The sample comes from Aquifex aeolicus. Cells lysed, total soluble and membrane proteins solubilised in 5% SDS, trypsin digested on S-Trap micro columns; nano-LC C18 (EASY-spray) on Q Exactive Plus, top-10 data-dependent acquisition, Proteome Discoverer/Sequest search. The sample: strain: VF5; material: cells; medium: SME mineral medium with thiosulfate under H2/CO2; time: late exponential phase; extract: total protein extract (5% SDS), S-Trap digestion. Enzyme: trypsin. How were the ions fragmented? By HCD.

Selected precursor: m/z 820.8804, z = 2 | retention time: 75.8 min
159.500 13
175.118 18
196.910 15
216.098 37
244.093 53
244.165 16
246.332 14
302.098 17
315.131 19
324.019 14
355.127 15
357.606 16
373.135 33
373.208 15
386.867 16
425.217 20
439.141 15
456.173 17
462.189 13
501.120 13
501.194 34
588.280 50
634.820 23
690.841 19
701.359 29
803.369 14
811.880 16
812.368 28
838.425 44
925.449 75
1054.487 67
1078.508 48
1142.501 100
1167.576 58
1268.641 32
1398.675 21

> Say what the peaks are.
y1	175.12
a2	216.10
b2	244.09
b3-H2O	355.13
b3	373.14
y3	425.22
b4-H2O	456.17
b8-NH3(2+)	462.19
y4	588.28
y10(2+)	634.82
y5	701.36
p-H2O(2+)	811.88
p-NH3(2+)	812.37
y6	838.43
y7	925.45
y8	1054.49
y9	1167.58
y10	1268.64

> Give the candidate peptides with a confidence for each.
NEETLESHIYYSR [almost certain]

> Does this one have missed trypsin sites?
No site was missed.

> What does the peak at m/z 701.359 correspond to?
m/z 701.359 is assigned as y5, that is, the last 5 residues (IYYSR), charge 1+.

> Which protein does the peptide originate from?
Uracil phosphoribosyltransferase (upp, O67914), residues 103 to 115.

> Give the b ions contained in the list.
b2 and b3.